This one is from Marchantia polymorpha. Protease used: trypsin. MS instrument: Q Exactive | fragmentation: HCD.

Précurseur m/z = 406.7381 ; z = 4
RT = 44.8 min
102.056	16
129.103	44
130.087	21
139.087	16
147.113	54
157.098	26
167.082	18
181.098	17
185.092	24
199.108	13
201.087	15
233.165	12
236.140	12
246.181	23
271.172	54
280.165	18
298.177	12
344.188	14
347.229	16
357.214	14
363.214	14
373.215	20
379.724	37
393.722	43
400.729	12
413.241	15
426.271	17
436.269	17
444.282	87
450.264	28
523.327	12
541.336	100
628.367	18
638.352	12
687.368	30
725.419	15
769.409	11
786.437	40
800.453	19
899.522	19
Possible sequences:
#1 KKTEAEVLPSPPTVK	99%
Modifications: none
Calculated mass: 1622.9243 Da
Precursor mass error: -0.6 ppm
Measured neutral mass: 1622.923 Da
Stretches of unproven order: T3-E6
Assignments:
102.056	E immonium
129.103	b2^2+
130.087	y1-17
147.113	y1
157.098	int(PS-28)
167.082	int(PS-18)
181.098	int(PT-18)
185.092	int(PS)
199.108	int(PT)
201.087	int(EA)
246.181	y2
271.172	y5^2+
280.165	int(LPS-18)
298.177	int(LPS)
344.188	b6^2+
347.229	y3
363.214	y7^2+
393.722	b7^2+
413.241	int(AEVL)
426.271	y4-18
444.282	y4
450.264	b8^2+
523.327	y5-18
541.336	y5
628.367	y6
687.368	b6
725.419	y7
769.409	b7-17
786.437	b7
899.522	b8